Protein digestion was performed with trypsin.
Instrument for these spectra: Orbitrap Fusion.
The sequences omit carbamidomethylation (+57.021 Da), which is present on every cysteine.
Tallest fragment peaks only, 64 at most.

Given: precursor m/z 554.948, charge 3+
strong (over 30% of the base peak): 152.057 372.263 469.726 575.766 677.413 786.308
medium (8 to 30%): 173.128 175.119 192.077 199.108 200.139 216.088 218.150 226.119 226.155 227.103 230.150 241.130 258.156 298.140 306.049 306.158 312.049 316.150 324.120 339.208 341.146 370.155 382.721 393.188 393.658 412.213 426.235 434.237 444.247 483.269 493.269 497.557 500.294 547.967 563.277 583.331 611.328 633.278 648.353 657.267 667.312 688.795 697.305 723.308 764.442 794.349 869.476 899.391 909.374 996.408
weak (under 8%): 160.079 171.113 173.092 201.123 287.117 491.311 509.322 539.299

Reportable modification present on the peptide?
No.

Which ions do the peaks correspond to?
{"372.263": "y3 +PKK", "509.322": "y4 +H", "677.413": "y6 +PA", "339.208": "y6^2", "764.442": "y7 +S", "382.721": "y7^2", "370.155": "b3 +MTH", "657.267": "b6 +SEA", "786.308": "b7 +E", "393.658": "b7^2", "899.391": "b8 +L", "491.311": "y4-H2O", "306.158": "PAH internal", "393.188": "SPAH internal"}

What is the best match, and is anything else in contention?
MTHSEAELSPAHPKK
How sure: very strong, 99%
Competing matches: none

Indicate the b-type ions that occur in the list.
b3, b6, b7 and b8.